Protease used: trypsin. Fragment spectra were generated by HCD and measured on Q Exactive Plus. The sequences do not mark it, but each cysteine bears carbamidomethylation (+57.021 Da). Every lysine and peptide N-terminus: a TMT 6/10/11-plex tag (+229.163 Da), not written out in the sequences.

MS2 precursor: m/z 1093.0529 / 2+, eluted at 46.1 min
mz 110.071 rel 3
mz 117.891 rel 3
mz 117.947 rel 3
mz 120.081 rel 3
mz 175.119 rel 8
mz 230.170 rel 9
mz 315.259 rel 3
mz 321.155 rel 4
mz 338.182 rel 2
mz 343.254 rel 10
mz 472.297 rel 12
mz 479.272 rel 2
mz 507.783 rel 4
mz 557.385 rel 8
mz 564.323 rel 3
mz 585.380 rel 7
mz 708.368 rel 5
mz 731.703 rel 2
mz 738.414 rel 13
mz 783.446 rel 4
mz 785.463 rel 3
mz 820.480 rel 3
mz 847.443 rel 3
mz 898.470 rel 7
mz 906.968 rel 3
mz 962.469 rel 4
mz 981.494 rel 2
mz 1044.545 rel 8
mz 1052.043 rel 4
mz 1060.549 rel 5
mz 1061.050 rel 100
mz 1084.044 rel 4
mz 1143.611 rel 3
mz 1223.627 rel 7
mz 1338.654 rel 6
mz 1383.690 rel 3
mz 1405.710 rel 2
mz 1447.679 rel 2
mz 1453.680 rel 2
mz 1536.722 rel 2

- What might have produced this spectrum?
  #1 LEIM(ox)DDLEQDTVSIYR (confident)

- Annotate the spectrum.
  1061.05 = prec-CH4SO^2, 738.41 = y6, 472.30 = b2, 343.25 = b1, 230.17 = intact tag, 557.39 = a3, 175.12 = y1, 898.47 = b6-CH4SO, 1223.63 = y10, 585.38 = b3, 1338.65 = y11, 783.45 = b5-CH4SO, 1084.04 = prec-H2O^2, 962.47 = b6, 321.16 = y2-NH3, 315.26 = a1, 1383.69 = b10-CH4SO, 847.44 = b5, 1536.72 = y13-CH4SO, 338.18 = y2, 1453.68 = y12, 981.49 = y8, 1447.68 = b10